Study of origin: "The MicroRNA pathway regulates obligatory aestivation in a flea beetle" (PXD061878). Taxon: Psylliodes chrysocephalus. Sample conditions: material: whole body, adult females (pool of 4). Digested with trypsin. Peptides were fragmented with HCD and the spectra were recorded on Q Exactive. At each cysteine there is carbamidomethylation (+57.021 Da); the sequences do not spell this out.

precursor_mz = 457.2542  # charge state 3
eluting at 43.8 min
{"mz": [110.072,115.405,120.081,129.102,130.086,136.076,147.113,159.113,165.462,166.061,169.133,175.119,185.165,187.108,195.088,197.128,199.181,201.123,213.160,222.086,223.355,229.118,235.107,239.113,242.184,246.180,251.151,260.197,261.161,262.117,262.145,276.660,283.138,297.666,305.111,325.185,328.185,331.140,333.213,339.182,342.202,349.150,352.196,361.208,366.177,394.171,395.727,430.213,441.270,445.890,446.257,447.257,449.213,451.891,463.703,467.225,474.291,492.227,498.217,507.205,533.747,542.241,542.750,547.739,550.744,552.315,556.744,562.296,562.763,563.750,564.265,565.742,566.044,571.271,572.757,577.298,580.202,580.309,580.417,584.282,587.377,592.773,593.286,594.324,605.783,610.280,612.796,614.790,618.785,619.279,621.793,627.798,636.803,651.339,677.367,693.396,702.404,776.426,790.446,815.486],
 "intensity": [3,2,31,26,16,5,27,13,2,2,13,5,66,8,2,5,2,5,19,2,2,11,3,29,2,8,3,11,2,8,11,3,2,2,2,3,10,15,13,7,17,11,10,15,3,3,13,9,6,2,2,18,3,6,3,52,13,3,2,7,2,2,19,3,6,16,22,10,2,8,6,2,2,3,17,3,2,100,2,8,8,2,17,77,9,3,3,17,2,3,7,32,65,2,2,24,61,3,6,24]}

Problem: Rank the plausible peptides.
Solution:
- THLDLPVFNSVK (high)

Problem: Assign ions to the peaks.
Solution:
147.11 → y1 +K
246.18 → y2 +V
333.21 → y3 +S
447.26 → y4 +N
594.32 → y5 +F
297.67 → y5^2
693.40 → y6 +V
790.45 → y7 +P
395.73 → y7^2
239.11 → b2 +TH
352.20 → b3 +L
467.23 → b4 +D
580.31 → b5 +L
677.37 → b6 +P
339.18 → b6^2
776.43 → b7 +V
129.10 → y1-H2O
130.09 → y1-NH3
577.30 → y5-NH3
449.21 → b4-H2O
562.30 → b5-H2O
552.32 → a5
331.14 → int(FNS-H2O)
342.20 → int(LDL)
349.15 → int(FNS)
366.18 → int(HLD)
110.07 → imm. H
120.08 → imm. F

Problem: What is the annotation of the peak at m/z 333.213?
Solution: m/z 333.213 is y3: the last 3 residues (SVK), charge 1+.